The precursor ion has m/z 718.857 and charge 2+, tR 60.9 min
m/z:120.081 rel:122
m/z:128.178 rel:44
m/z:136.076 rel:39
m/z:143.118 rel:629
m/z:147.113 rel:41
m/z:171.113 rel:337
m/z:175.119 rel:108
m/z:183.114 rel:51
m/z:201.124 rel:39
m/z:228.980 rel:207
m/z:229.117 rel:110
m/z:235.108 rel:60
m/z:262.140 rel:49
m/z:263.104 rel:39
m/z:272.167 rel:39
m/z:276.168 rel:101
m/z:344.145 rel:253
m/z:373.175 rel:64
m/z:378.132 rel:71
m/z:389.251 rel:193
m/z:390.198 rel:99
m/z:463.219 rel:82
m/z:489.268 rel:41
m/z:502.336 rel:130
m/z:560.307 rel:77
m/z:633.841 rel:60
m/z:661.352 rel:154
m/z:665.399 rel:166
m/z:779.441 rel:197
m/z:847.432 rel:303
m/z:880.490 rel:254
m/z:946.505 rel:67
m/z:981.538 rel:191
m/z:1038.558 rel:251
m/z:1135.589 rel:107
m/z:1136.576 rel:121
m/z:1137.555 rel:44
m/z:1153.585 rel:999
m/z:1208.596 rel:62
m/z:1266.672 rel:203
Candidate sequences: {"LDDFVWTAVQDK": "very high"}
Mods: none
Elemental formula: C66H97N15O21
Share of listed intensity explained: 25%
Bonds covered: 10 of 11
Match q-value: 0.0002
Peak labels:
120.081: F immonium
147.113: y(1)
201.124: a(2)
229.117: b(2)
262.140: y(2)
344.145: b(3)
373.175: y(3)-NH3
378.132: internal DDF
390.198: y(3)
489.268: y(4)
560.307: y(5)
661.352: y(6)
847.432: y(7)
946.505: y(8)
1208.596: y(10)

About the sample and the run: Recorded for this sample: organism: Metallosphaera javensis; material: whole cells; treatment: none (host monoculture). Peptides were generated by digestion with trypsin. Acquisition: HCD on Orbitrap Exploris 480.